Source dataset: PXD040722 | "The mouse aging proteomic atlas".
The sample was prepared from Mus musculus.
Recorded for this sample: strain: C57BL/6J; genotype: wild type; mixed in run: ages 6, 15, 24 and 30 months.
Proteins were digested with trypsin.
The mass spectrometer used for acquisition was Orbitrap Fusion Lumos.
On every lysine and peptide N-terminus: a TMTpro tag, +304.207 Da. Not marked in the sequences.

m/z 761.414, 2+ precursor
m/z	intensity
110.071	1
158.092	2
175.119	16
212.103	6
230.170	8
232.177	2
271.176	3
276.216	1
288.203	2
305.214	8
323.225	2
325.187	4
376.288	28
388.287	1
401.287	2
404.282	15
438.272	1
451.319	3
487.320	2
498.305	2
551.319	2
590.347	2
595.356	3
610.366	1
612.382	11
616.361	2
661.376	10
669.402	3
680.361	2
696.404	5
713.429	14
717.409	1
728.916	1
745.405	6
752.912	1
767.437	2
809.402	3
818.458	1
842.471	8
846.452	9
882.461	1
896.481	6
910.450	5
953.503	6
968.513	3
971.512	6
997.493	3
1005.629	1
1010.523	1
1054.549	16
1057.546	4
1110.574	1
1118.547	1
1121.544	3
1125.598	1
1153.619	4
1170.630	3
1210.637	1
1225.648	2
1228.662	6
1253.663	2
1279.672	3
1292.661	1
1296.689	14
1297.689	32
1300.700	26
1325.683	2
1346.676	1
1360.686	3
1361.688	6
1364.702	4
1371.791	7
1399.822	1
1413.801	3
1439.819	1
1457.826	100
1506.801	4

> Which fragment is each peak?
158.092 → y1-NH3
175.119 → y1
271.176 → y2-NH3
288.203 → y2
305.214 → whole tag
325.187 → PNI internal
376.288 → a1
401.287 → y3
404.282 → b1
438.272 → PNIL internal
487.320 → b2-CH4SO
498.305 → y4-NH3
551.319 → b2
595.356 → y5-NH3
612.382 → y5
616.361 → b3-CH4SO
680.361 → b3
696.404 → y6-NH3
713.429 → y6
745.405 → b4-CH4SO
809.402 → b4
842.471 → y7
846.452 → b5-CH4SO
910.450 → b5
953.503 → y8-H2O
971.512 → y8
1054.549 → y9-CH4SO
1057.546 → b7-CH4SO
1118.547 → y9
1121.544 → b7
1170.630 → b8-CH4SO

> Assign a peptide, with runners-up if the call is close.
* VM(ox)EETPNILR (99%)

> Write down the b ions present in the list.
b1, b2, b3, b4, b5 and b7.

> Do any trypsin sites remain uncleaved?
There are none.